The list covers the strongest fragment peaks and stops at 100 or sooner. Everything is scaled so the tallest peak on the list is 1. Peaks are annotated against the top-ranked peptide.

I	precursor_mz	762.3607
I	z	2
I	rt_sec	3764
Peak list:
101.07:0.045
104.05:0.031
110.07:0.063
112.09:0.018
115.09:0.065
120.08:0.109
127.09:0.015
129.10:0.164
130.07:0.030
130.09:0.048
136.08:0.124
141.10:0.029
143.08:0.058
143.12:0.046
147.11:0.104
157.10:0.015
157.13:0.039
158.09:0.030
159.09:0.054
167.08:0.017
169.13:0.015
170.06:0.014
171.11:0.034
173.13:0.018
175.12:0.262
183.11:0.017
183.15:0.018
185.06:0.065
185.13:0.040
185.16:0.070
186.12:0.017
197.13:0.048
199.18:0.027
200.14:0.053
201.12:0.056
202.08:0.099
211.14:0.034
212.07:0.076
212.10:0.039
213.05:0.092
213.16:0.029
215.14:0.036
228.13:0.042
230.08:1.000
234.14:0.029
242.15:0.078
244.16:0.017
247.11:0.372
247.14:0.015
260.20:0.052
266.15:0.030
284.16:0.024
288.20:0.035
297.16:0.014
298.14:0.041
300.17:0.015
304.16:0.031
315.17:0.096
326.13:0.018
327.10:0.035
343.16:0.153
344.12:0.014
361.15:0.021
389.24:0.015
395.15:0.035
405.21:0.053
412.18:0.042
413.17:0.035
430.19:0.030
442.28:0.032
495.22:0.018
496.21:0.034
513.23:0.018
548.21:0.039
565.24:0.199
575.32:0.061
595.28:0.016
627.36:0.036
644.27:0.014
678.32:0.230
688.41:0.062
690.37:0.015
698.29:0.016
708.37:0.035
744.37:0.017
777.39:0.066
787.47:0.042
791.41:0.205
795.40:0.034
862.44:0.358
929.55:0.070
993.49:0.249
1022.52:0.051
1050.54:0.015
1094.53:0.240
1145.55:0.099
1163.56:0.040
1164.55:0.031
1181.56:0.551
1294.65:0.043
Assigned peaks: 175.12 -> y1, 304.16 -> y2, 405.21 -> y3, 565.24 -> y4, 678.32 -> y5, 791.41 -> y6, 862.44 -> y7, 993.49 -> y8, 1094.53 -> y9, 1181.56 -> y10, 1294.65 -> y11, 230.08 -> b2, 343.16 -> b3, 430.19 -> b4, 158.09 -> y1-17, 548.21 -> y4-17, 1163.56 -> y10-18, 1164.55 -> y10-17, 212.07 -> b2-18, 213.05 -> b2-17, 326.13 -> b3-17, 412.18 -> b4-18, 413.17 -> b4-17, 513.23 -> b5-18, 644.27 -> b6-18, 202.08 -> a2, 315.17 -> a3, 157.13 -> internal AL-28, 173.13 -> internal IS-28, 183.11 -> internal IS-18, 185.13 -> internal AL, 200.14 -> internal NI-28, 201.12 -> internal IS, 228.13 -> internal NI, 104.05 -> imm M, 112.09 -> imm R-17
Ranking:
1. DNISTMALLC[Carbamidomethyl]TER	0.99
Precursor error: -3.4 ppm
Cleavages seen: 11 of 12
Protein match: Acyl-coenzyme A thioesterase 13 (ACOT13, Q9NPJ3)
Taxon: Homo sapiens
Stretches of unproven order: D1-N2

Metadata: Sampled organism(s): Homo sapiens. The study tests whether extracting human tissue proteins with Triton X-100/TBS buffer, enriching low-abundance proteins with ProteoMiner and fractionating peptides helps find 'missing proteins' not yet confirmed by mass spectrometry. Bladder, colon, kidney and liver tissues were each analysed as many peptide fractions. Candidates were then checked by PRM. Sample details: material: liver tissue; method: LC-MS/MS, Q Exactive HF. Fragmentation = HCD.